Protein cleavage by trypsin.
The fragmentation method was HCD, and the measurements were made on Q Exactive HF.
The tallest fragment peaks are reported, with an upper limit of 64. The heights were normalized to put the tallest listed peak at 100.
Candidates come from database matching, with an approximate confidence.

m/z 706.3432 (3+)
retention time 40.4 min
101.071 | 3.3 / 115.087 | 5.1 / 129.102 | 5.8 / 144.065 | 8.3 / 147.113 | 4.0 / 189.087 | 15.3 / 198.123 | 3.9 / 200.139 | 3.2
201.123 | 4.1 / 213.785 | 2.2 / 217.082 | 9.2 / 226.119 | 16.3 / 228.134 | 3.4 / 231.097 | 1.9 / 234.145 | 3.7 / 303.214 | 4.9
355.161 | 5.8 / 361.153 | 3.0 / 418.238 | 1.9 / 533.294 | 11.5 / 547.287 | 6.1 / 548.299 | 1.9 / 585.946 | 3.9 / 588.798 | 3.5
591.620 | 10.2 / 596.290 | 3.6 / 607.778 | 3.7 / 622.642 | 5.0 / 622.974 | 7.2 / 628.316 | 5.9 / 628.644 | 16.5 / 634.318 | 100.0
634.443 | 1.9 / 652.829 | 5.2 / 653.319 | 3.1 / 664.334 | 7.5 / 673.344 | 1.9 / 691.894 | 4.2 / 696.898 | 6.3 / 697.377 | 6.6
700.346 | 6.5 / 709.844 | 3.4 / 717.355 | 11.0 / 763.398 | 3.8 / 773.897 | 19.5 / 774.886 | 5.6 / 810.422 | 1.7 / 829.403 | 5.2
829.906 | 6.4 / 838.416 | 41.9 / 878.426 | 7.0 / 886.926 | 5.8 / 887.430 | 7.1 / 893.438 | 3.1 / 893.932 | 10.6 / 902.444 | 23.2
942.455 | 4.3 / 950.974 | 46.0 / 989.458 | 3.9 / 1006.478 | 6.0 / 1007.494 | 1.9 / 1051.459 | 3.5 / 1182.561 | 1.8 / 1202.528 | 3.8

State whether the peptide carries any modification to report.
Modifications to report: none.

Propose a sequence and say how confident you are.
DTPQELEQTRSAVDEDRK (prob. 0.99)

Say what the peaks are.
m/z 101.071: Imm-Q
m/z 129.102: y1-H2O+
m/z 147.113: y1+
m/z 189.087: a2+
m/z 198.123: internal PQ-CO
m/z 217.082: b2+
m/z 226.119: internal PQ
m/z 303.214: y2+
m/z 355.161: internal PQE
m/z 418.238: y3+
m/z 547.287: y4+
m/z 588.798: y10++
m/z 634.318: y16+++
m/z 652.829: y11++
m/z 700.346: precursor-H2O+++
m/z 717.355: y12++
m/z 773.897: y13++
m/z 829.403: y14-H2O++
m/z 829.906: y14-NH3++
m/z 838.416: y14++
m/z 893.438: y15-H2O++
m/z 893.932: y15-NH3++
m/z 902.444: y15++
m/z 942.455: y16-NH3++
m/z 950.974: y16++